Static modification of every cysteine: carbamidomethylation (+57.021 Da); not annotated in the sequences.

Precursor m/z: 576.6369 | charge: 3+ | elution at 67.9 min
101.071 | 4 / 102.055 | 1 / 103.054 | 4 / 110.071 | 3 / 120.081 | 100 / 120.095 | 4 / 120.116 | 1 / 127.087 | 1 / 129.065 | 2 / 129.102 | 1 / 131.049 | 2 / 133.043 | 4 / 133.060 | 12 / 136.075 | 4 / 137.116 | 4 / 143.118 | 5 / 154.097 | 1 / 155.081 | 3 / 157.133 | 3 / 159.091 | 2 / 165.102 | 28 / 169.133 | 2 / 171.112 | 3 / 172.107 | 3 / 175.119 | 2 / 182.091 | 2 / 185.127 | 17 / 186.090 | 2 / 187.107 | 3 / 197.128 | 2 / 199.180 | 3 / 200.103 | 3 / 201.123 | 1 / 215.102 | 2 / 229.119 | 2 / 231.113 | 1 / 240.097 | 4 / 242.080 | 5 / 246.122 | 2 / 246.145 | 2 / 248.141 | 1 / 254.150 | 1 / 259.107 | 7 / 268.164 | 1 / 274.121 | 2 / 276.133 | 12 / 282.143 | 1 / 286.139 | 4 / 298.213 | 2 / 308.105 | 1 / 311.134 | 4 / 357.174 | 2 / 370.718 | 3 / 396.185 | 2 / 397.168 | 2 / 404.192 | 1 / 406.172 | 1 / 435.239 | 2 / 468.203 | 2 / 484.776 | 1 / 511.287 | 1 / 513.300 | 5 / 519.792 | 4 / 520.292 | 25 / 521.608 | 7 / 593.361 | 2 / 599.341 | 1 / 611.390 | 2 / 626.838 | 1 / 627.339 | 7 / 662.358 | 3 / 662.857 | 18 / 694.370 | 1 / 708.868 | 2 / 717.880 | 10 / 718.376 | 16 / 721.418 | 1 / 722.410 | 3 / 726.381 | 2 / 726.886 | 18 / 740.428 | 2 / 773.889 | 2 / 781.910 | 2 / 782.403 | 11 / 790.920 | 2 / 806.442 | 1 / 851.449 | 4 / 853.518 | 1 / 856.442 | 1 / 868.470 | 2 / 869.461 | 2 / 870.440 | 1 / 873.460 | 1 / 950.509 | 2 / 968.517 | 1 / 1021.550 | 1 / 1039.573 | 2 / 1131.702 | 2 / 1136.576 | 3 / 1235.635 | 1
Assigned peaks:
imm(F)	120.081
y8^2	520.292
y12^2	726.886
y11^2	662.857
y1	185.127
y12-17^2	718.376
b2	276.133
y13-17^2	782.403
y12-18^2	717.880
y10^2	627.339
b2-17	259.107
internal-AV-28	143.118
imm(Q)	101.071
internal-AVD	286.139
internal-QA	200.103
internal-AV	171.112
internal-VD-28	187.107
y5^2	370.718
internal-QA-28	172.107
internal-VE	229.119
internal-VD	215.102
y13^2	790.920
y4	611.390
y13-18^2	781.910
y6^2	435.239
internal-AVDA	357.174
y8	1039.573
y5	740.428
internal-VE-28	201.123
a2	248.141
y7^2	484.776
imm(E)	102.055
b3	404.192
y8-18^2	511.287
Best hit: FQQAVDAVEEFLR(+10)R(+10) (confident, 99%)
Mods: a heavy SILAC label on R13 and a heavy SILAC label on R14; Elemental formula: C64[13C]12H118N14[15N]8O23; Theoretical neutral mass: 1726.8906 Da; Mass error: -1.0 ppm; Backbone bonds with an ion: 10 of 13; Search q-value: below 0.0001; Source protein: Cytokine-like nuclear factor N-PAC (GLYR1, Q49A26); Taxon: Homo sapiens; Precursor neutral mass: 1726.889 Da; Order not fixed by the main ion series: V5-D6, F11-R13

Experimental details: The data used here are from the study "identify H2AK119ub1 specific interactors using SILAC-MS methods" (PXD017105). Taxon: Homo sapiens. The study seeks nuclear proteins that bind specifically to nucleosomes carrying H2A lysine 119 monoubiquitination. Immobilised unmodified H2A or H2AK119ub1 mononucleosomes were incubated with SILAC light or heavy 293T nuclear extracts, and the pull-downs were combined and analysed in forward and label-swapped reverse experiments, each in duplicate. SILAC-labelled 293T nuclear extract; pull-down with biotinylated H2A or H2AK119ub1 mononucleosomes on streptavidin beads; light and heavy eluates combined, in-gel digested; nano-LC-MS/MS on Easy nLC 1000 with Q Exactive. The sample: strain: HEK293T; material: nuclear extract pull-down; extract: mononucleosome pull-down, in-gel digest; bait: H2AK119ub1 mononucleosome and unmodified H2A mononucleosome mixed. Enzymatic digestion was performed using trypsin. Instrument = Q Exactive; fragmentation = HCD.